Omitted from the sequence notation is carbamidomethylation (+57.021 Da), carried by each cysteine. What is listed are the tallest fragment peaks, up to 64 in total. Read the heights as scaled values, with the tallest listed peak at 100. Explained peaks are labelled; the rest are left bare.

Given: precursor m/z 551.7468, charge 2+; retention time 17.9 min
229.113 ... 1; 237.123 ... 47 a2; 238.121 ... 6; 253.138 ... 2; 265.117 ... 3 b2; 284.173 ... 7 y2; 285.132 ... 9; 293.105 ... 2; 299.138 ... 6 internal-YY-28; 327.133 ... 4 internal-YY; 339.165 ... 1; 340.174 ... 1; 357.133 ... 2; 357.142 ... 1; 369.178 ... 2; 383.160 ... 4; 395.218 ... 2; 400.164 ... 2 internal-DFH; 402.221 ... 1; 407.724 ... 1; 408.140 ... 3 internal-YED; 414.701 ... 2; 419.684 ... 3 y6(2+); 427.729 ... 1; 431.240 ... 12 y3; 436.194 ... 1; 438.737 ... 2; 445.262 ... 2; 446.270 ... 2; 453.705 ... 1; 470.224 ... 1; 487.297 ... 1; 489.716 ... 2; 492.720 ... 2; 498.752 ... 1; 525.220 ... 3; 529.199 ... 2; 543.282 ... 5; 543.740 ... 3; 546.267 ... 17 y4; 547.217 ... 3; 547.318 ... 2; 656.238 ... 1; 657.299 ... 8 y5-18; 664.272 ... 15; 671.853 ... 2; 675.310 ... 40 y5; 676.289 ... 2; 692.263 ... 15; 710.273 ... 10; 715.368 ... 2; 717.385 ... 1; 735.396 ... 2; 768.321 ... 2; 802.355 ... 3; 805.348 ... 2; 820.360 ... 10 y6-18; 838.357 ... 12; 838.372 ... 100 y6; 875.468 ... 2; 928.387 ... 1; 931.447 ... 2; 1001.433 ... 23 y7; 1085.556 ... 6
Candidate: TYYEDFHK
Estimated confidence: 0.99
Modified residues: none
Monoisotopic mass: 1101.4767 Da
Mass error: +2.1 ppm
Matched intensity: 65%
Cleavages seen: 6 of 7
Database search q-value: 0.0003
Taxon: Caulobacter vibrioides
Measured neutral mass: 1101.479 Da
Residues whose order the peaks leave open: H7-K8

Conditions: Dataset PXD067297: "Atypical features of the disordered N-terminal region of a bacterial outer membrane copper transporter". The sample material stems from Caulobacter vibrioides NA1000. The peptides come from proteins digested with trypsin. Instrument: timsTOF Pro.